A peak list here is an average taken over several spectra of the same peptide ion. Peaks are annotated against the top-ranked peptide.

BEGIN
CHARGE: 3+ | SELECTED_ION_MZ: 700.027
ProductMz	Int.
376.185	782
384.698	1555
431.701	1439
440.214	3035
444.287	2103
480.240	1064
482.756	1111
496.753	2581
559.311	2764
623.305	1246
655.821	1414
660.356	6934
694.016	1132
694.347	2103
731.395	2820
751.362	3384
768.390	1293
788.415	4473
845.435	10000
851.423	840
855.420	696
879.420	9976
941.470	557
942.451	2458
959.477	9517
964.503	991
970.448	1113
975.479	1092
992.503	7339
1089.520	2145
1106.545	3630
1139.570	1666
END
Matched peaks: 444.287 is y4; 559.311 is y5; 660.356 is y6; 731.395 is y7; 788.415 is y8; 845.435 is y9; 959.477 is y10; 480.240 is y10(2+); 1106.545 is y11; 623.305 is b6; 751.362 is b7; 376.185 is b7(2+); 879.420 is b8; 440.214 is b8(2+); 992.503 is b9; 496.753 is b9(2+); 1139.570 is b10; 655.821 is b12(2+); 941.470 is y10-H2O; 942.451 is y10-NH3; 1089.520 is y11-NH3; 431.701 is b8-NH3(2+); 975.479 is b9-NH3; 851.423 is a8; 964.503 is a9; 694.016 is precursor-H2O(3+); 694.347 is precursor-NH3(3+)
Assignment: GLLHSDQQLFNGGATDGLVR (high)
Modifications: none
Monoisotopic mass: 2097.0603 Da
Intensity explained: 94%
Backbone bonds with an ion: 11 of 19
Protein's organism: Zea mays
Residues the ladder does not order: G1-D6, G17-R20

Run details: The sample material stems from Zea mays. Fragmentation used: CID.